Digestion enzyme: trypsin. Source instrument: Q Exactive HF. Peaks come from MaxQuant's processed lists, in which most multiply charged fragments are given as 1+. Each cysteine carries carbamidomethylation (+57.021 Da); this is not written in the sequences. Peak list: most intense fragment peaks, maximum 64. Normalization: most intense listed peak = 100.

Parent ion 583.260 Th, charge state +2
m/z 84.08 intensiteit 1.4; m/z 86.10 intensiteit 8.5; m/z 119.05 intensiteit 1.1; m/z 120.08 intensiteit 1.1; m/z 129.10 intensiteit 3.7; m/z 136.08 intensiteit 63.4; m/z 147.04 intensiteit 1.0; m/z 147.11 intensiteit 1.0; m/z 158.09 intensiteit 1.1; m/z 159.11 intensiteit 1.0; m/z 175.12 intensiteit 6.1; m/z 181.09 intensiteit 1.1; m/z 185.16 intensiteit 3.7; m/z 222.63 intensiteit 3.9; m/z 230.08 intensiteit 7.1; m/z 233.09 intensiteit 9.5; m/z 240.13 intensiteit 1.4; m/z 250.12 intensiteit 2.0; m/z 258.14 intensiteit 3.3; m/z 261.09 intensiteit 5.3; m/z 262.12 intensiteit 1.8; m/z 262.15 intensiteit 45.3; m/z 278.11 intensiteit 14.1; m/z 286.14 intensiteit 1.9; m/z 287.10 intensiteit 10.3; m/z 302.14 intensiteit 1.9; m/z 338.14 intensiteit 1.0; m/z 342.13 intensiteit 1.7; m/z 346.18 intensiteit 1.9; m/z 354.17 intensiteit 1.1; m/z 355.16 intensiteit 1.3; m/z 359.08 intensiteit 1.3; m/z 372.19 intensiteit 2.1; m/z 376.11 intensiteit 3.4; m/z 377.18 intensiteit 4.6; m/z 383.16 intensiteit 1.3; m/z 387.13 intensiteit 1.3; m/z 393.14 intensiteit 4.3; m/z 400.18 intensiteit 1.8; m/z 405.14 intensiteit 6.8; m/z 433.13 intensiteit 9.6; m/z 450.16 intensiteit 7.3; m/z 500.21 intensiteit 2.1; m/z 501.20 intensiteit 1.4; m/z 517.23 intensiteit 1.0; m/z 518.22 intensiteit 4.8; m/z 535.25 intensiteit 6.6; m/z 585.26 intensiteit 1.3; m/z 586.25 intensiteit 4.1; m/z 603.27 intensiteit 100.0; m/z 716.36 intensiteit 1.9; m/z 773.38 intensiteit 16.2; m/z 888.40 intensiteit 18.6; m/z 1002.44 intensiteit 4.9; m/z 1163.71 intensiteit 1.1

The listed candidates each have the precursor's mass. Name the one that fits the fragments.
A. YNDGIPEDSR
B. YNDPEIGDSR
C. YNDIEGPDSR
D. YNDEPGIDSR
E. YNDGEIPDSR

Candidate A. Ion types: b and y; matched: 12 for A, 8 for B, 8 for C, 8 for D and 10 for E.

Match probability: 99%
Peak assignments: 175.12 y1; 262.15 y2; 377.18 y3; 603.27 y5; 302.14 y5^2; 716.36 y6; 773.38 y7; 888.40 y8; 1002.44 y9; 278.11 b2; 393.14 b3; 450.16 b4; 158.09 y1-17; 585.26 y5-18; 586.25 y5-17; 261.09 b2-17; 376.11 b3-17; 433.13 b4-17; 250.12 a2; 230.08 internal-ND; 286.14 internal-DGI; 287.10 internal-NDG; 342.13 internal-PED; 400.18 internal-NDGI; 86.10 immonium L/I; 136.08 immonium Y